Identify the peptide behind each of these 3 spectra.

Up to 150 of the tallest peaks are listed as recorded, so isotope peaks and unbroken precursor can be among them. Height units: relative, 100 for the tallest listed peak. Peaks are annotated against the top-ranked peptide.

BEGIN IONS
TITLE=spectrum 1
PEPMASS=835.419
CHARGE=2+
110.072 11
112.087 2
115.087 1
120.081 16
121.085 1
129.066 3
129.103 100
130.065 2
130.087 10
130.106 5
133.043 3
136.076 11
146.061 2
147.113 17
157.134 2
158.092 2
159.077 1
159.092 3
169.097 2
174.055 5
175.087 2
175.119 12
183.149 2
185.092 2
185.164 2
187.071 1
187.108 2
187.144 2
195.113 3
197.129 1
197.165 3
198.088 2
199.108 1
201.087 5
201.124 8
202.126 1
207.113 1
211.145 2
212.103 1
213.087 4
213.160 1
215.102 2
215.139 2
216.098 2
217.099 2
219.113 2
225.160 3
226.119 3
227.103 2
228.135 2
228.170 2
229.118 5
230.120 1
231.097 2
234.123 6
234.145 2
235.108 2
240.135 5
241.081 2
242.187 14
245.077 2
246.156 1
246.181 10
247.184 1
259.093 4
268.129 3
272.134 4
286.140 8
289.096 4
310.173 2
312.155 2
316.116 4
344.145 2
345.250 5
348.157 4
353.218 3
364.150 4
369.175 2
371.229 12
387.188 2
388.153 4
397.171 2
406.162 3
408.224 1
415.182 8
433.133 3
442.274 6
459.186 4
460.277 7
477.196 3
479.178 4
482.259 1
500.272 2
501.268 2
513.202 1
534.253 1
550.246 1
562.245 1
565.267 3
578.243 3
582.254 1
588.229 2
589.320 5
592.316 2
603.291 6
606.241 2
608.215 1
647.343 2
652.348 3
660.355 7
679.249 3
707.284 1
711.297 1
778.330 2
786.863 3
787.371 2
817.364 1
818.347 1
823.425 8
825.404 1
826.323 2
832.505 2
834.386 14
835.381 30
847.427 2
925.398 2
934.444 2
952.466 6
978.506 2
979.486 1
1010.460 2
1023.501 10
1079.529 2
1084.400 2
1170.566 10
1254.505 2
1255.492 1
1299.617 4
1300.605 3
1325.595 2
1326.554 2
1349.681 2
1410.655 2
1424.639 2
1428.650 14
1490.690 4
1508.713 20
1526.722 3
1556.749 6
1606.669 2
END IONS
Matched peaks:
147.113  y_1
246.181  y_2
345.250  y_3
460.277  y_4
589.320  y_5
660.355  y_6
823.425  y_7
952.466  y_8
1023.501  y_9
1170.566  y_10
1299.617  y_11
1428.650  y_12
1556.749  y_13
242.187  b_2
371.229  b_3
500.272  b_4
647.343  b_5
847.427  b_7
1325.595  b_11
129.103  y_1-H2O
130.087  y_1-NH3
228.170  y_2-H2O
934.444  y_8-H2O
1410.655  y_12-H2O
225.160  b_2-NH3
353.218  b_3-H2O
482.259  b_4-H2O
316.116  int AED
344.145  int EDV
348.157  int EFA
364.150  int AEY
369.175  int KEE-H2O
387.188  int KEE
388.153  int EEF-H2O
406.162  int EEF
415.182  int AEDV
477.196  int EEFA
479.178  int YAED
534.253  int KEEF
120.081  imm F
136.076  imm Y
121.085  imm F isotope
130.106  y_1-H2O isotope
247.184  y_2 isotope
Possible sequences:
- LKEEFAEYAEDVVK (confidence 99%)

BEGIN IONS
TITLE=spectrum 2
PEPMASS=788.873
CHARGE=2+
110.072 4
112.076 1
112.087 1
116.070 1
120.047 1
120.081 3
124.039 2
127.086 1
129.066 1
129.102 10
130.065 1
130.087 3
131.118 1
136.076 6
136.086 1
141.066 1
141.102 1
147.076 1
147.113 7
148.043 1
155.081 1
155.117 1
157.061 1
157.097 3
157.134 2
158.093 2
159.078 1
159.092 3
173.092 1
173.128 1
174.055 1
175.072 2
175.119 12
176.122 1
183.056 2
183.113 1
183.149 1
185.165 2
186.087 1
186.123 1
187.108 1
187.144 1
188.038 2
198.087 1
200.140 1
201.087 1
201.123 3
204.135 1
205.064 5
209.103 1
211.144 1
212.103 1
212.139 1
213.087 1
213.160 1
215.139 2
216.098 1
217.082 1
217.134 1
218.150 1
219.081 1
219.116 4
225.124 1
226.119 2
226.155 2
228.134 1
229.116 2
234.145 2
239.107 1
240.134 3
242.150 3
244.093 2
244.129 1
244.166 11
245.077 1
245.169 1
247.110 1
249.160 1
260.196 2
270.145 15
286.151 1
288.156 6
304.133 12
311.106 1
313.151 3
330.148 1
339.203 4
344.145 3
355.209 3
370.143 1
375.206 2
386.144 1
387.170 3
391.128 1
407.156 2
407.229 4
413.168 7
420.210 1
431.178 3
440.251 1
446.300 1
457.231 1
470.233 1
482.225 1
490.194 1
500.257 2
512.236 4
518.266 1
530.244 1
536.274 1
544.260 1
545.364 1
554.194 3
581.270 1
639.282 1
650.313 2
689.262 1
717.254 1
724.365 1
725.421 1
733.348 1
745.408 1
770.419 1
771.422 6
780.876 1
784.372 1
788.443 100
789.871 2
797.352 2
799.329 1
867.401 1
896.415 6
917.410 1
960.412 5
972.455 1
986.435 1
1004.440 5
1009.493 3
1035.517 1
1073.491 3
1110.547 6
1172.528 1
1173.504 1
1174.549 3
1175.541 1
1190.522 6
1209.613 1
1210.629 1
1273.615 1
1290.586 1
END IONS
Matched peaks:
147.113  y_1
218.150  y_2
355.209  y_3
470.233  y_4
917.410  y_7
1004.440  y_8
1190.522  y_9
175.072  b_2
288.156  b_3
129.102  y_1-H2O
130.087  y_1-NH3
200.140  y_2-H2O
201.123  y_2-NH3
581.270  y_5-NH3
799.329  y_6-NH3
986.435  y_8-H2O
1173.504  y_9-NH3
157.061  b_2-H2O
270.145  b_3-H2O
147.076  a_2
407.156  int STW[Dioxidation]
110.072  imm H
159.092  imm W
Possible sequences:
- SSLVWSTW[Dioxidation]QDHAK (confidence 85%)

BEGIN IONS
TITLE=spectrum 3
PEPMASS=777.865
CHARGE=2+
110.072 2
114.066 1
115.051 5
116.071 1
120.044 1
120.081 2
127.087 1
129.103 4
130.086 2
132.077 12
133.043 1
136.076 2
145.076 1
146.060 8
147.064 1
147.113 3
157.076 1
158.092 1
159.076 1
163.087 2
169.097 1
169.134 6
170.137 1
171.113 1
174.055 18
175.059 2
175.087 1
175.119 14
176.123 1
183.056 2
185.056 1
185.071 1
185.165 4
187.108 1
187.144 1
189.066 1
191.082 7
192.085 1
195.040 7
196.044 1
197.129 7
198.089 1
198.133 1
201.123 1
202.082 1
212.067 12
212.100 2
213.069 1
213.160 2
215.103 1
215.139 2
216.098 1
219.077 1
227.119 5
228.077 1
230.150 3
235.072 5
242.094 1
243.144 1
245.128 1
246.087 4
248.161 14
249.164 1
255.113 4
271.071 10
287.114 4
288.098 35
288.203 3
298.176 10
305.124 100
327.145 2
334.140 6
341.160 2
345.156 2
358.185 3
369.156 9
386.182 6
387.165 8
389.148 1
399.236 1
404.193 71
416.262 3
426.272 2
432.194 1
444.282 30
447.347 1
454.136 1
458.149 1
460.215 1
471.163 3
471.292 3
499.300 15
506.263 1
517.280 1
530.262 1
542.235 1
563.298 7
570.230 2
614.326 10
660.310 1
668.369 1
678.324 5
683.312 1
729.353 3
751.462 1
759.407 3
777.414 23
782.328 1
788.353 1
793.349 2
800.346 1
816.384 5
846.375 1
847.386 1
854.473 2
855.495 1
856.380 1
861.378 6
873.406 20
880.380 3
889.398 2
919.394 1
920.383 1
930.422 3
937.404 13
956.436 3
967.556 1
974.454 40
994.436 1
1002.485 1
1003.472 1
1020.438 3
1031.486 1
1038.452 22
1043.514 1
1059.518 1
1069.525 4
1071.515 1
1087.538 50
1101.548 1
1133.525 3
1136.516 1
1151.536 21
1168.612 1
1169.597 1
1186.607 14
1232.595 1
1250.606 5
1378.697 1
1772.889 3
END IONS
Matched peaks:
175.119  y_1
288.203  y_2
416.262  y_3
563.298  y_4
678.324  y_5
793.349  y_6
880.380  y_7
937.404  y_8
1038.452  y_9
1151.536  y_10
1250.606  y_11
305.124  b_2
404.193  b_3
517.280  b_4
158.092  y_1-NH3
399.236  y_3-NH3
499.300  y_4-CH4SO
614.326  y_5-CH4SO
660.310  y_5-H2O
729.353  y_6-CH4SO
816.384  y_7-CH4SO
873.406  y_8-CH4SO
919.394  y_8-H2O
920.383  y_8-NH3
974.454  y_9-CH4SO
1020.438  y_9-H2O
1087.538  y_10-CH4SO
1133.525  y_10-H2O
1186.607  y_11-CH4SO
1232.595  y_11-H2O
287.114  b_2-H2O
288.098  b_2-NH3
386.182  b_3-H2O
387.165  b_3-NH3
159.076  int TG
185.165  int VI-CO
187.144  int IT-CO
197.129  int IT-H2O
213.160  int VI
215.139  int IT
176.123  y_1 isotope
198.133  int IT-H2O isotope
Possible sequences:
- NW[Trp->Kynurenin]VITGSDDM[Oxidation]QIR (confidence 90%)

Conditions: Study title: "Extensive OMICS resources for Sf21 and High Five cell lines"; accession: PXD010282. Species listed for the study: Spodoptera frugiperda and Trichoplusia ni. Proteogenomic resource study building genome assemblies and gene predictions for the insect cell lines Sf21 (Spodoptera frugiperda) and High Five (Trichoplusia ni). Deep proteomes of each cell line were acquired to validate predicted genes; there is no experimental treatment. The protease here was trypsin. Where isotope peaks gave a fragment's charge, it was converted to its singly charged m/z.